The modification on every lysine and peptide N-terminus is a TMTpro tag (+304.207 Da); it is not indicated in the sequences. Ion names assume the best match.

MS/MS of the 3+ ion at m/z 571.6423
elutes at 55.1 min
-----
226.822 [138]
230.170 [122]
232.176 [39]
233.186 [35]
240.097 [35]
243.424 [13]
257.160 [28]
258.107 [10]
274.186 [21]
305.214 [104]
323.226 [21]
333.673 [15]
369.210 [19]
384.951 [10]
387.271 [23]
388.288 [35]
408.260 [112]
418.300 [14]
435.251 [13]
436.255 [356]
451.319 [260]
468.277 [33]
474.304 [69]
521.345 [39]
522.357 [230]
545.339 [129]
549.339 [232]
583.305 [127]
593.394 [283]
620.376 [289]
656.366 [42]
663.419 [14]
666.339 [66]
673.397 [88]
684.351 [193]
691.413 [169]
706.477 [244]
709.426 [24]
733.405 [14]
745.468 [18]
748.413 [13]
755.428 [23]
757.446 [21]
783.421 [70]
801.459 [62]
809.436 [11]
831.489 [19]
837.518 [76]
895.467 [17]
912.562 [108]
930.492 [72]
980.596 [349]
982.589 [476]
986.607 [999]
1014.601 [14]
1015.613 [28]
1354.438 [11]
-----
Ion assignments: y2+ +VR at 274.186, y3+ +I at 387.271, y4+ +S at 474.304, y5+ +A at 545.339, y6+ +Q at 673.397, y7+ +Q at 801.459, y8+ +E at 930.492, b1+ +Y at 468.277, b2+ +D at 583.305, b3+ +T at 684.351, b4+ +V at 783.421, y2-NH3+ at 257.160, b3-H2O+ at 666.339, a4+ at 755.428, intact tag at 305.214
Peptide matches:
1. YDTVEQQASIVR (prob. 99%)
Elemental formula: C68[13C]7H122N18[15N]2O25; Theoretical neutral mass: 1711.9066 Da; Share of listed intensity explained: 18%; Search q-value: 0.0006; Protein match: D-alanyl-D-alanine carboxypeptidase (Bd3459, Q6MHT0); Residues: 164-175; Species: Bdellovibrio bacteriovorus

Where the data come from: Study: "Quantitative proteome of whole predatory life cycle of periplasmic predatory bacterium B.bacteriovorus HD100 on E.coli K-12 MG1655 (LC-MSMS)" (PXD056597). Taxon: Bdellovibrio bacteriovorus HD100. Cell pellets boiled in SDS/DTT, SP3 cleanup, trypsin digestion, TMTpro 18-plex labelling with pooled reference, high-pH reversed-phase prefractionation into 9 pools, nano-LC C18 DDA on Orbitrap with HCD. Sample conditions: strain: HD100 and K-12 MG1655; material: cell pellet; genotype: wild type; medium: Ca/HEPES buffer. Digest: trypsin. Instrument = Orbitrap Fusion Lumos.